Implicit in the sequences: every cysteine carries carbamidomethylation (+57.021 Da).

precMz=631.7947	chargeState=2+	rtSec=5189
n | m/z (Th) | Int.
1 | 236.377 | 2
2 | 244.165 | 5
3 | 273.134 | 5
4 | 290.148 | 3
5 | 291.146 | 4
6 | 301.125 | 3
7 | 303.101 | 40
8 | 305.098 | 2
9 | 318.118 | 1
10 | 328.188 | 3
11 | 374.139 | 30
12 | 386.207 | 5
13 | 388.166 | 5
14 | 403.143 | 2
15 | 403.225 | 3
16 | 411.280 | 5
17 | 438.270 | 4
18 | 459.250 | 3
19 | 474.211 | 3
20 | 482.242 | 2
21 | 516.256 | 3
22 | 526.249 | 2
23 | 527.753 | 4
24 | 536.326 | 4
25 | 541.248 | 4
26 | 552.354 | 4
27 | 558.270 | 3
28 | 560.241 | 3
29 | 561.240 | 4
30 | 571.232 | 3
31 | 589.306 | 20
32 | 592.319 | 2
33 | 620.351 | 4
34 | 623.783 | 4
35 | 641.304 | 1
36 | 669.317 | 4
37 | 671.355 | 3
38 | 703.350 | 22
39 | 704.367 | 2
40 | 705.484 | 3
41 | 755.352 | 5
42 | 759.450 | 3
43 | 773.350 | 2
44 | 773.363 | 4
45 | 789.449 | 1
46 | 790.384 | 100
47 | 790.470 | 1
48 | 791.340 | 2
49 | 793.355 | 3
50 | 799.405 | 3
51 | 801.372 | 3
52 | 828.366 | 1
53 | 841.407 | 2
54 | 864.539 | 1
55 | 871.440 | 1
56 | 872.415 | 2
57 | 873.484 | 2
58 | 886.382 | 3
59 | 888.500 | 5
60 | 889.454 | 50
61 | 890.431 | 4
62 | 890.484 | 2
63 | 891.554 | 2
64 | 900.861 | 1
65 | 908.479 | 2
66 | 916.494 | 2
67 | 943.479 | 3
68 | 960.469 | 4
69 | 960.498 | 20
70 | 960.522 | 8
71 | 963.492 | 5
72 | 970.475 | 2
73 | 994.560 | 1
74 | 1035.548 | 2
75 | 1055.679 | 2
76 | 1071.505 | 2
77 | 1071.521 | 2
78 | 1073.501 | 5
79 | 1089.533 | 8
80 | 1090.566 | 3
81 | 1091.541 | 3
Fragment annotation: 290.148 [y(2)]; 403.225 [y(3)]; 589.306 [y(4)]; 703.350 [y(5)]; 790.384 [y(6)]; 889.454 [y(7)]; 960.498 [y(8)]; 1089.533 [y(9)]; 303.101 [b(2)]; 374.139 [b(3)]; 560.241 [b(5)]; 386.207 [y(3)-NH3]; 773.363 [y(6)-NH3]; 871.440 [y(7)-H2O]; 872.415 [y(7)-NH3]; 943.479 [y(8)-NH3]; 1071.521 [y(9)-H2O]
Proposed peptide: [+42.0106]-MEAVSNWLDR 99%
Calculated monoisotopic mass: 1261.5761 Da | Error: -1.0 ppm | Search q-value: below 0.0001 | Stretches of unproven order: D9-R10

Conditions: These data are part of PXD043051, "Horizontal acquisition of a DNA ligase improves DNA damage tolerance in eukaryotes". The sample under study is from Adineta vaga. Experimental condition: material: whole animal soluble protein extract. Proteins were subjected to digestion with trypsin. Instrument | timsTOF Pro.